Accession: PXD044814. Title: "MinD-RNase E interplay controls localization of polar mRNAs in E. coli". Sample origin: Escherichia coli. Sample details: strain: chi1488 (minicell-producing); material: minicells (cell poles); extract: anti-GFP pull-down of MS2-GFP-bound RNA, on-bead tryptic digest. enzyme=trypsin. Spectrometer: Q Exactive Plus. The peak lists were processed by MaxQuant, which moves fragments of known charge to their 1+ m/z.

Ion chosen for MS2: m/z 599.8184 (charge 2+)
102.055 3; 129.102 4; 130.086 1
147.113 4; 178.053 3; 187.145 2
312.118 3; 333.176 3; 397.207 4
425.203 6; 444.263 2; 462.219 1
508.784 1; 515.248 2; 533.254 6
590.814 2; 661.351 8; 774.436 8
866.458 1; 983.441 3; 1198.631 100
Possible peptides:
1. [-17.0265]-QAEILKAEGEK 99%
PTMs: cyclisation to pyroglutamate on the N-terminus
Monoisotopic mass: 1197.6241 Da
Explained intensity: 95%
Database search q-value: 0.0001
Protein match: Protein QmcA (qmcA, P0AA55)
Neutral mass: 1197.622 Da
Residues whose order the peaks leave open: Q1-A2, G9-E10
What each peak is: imm. E = 102.055; y_1-H2O+ = 129.102; y_1-NH3+ = 130.086; y_1+ = 147.113; b_3+ = 312.118; y_3+ = 333.176; a_4+ = 397.207; b_4+ = 425.203; y_8++ = 444.263; y_4+ = 462.219; y_9++ = 508.784; y_5-H2O+ = 515.248; y_5+ = 533.254; precursor-H2O++ = 590.814; y_6+ = 661.351; y_7+ = 774.436; b_8+ = 866.458; precursor+ = 1198.631